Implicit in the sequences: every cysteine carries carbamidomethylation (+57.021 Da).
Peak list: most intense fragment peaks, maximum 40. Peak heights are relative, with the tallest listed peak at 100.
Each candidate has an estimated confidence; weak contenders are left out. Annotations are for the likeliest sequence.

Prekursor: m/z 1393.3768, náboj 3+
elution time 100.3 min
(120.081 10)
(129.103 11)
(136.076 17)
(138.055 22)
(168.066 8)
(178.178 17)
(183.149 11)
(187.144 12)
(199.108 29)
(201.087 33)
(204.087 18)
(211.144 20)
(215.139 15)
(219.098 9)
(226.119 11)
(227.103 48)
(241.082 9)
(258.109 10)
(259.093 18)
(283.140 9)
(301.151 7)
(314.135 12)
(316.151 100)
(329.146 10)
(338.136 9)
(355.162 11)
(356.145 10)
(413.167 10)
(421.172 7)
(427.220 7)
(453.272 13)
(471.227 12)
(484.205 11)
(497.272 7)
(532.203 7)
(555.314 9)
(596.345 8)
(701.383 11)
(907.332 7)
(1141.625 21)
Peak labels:
m/z 701.38: y6
m/z 1141.63: y11
m/z 215.14: b2 +TL
m/z 129.10: y1-18
m/z 497.27: b5-18
m/z 596.35: b6-18
m/z 187.14: a2
Proposed sequence: TLVNSVVAQEAVTQIVEVGTM(+15.99)VTHVGDENGQAAIAEEKPK (0.60)
Neutral mass: 4177.109 Da

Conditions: Peptides were produced with trypsin as the protease. Which instrument and fragmentation? Orbitrap Fusion Lumos and HCD.